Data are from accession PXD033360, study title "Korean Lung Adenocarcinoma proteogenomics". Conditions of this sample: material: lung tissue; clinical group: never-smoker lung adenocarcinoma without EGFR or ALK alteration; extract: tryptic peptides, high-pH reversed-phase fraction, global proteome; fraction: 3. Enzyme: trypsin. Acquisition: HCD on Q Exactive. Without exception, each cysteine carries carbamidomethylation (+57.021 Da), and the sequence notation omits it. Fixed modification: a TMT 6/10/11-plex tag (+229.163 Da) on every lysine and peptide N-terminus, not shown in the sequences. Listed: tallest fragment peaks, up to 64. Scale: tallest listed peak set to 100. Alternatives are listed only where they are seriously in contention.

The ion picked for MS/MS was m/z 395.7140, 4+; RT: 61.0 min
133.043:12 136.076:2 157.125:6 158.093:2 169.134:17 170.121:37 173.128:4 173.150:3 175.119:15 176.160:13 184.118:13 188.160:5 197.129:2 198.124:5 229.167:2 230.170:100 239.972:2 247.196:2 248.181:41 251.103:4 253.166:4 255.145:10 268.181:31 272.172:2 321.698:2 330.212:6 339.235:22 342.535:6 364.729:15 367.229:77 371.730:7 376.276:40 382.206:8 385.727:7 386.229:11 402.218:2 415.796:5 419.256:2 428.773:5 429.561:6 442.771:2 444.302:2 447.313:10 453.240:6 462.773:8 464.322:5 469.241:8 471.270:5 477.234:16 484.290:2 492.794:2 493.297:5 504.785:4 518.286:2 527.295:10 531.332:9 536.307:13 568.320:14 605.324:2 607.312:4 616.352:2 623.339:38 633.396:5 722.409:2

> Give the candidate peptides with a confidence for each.
1) HCESLRPGAAPR, 99%

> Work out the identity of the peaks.
175.119 → y1
272.172 → y2
471.270 → y5
568.320 → y6
419.256 → y8^2
462.773 → y9^2
527.295 → y10^2
607.312 → y11^2
367.229 → b1
184.118 → b1^2
469.241 → b11^3
158.093 → y1-NH3
255.145 → y2-NH3
518.286 → y10-H2O^2
339.235 → a1
133.043 → C(cam) immonium
230.170 → intact tag